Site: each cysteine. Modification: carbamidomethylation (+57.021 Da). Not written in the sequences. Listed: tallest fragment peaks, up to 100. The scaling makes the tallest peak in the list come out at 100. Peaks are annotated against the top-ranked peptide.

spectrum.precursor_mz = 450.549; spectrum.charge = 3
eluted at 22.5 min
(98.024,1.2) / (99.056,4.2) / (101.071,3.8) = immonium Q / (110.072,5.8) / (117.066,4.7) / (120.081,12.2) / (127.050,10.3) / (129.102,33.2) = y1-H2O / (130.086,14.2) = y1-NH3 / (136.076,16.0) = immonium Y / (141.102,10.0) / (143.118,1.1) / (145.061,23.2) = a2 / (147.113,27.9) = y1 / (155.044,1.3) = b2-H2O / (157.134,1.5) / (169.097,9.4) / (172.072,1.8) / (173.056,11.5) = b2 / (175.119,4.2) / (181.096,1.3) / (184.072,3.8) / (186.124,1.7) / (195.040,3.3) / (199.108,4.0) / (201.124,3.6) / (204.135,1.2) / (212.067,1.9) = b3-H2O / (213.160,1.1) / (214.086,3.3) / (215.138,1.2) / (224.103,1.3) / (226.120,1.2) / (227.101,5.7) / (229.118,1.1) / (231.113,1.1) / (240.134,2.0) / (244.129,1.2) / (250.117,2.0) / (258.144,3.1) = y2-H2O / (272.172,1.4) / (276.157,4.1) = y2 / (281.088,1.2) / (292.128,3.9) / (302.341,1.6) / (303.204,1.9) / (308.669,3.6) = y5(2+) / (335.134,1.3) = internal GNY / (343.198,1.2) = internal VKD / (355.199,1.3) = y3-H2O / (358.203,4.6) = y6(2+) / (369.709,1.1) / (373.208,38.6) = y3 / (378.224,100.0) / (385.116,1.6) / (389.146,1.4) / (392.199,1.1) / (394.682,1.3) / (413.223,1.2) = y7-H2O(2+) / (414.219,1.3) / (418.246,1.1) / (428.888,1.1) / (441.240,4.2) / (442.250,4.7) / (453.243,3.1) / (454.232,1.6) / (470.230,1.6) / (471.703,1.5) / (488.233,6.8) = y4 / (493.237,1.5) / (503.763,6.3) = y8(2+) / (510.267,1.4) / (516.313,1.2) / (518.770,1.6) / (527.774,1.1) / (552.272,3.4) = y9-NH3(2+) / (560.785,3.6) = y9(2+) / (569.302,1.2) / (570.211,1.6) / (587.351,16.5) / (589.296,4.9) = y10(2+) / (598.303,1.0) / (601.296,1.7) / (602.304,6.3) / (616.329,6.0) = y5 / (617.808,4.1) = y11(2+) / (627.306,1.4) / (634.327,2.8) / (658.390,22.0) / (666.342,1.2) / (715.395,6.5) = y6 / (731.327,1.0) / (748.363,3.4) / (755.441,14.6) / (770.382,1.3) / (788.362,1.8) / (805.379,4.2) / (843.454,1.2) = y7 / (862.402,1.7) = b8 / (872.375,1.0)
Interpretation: DGGNYQVKDPEK (secure)
Calculated mass: 1348.6259 Da
Intensity explained: 42%
Bond coverage: 11 of 11
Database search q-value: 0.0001
Neutral mass: 1348.625 Da
Probably co-isolated: GSPAANVGVK, charge 2, m/z 450.25; its peaks: 303.20 y3, 516.31 y5, 587.35 y6, 658.39 y7, 755.44 y8

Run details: Digestion enzyme: trypsin.